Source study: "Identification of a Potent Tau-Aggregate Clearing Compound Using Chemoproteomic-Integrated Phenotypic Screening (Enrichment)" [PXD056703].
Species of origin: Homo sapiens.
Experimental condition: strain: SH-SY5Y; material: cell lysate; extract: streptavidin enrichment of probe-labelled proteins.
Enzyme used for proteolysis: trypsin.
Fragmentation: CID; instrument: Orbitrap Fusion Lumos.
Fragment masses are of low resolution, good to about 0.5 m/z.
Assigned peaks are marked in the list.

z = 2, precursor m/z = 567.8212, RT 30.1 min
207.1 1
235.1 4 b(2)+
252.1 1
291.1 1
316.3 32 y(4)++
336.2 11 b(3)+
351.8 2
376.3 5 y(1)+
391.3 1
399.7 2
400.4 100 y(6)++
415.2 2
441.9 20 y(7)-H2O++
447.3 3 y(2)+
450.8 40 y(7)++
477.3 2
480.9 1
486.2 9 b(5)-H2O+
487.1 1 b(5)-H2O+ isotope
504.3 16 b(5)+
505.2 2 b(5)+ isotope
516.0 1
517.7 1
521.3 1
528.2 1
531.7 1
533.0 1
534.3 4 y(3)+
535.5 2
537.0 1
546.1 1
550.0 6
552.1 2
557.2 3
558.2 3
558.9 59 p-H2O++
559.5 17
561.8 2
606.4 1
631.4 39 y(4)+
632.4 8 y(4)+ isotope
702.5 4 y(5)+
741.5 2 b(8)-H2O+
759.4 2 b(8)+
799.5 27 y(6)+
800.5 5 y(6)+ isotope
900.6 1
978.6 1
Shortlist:
#1 YATPAPSAK(+229.16): near certain
Bond coverage: 7 of 8; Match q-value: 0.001; From protein: Dihydropyrimidinase-related protein 1 (CRMP1, Q14194); Position in protein: 512-520; Species: Homo sapiens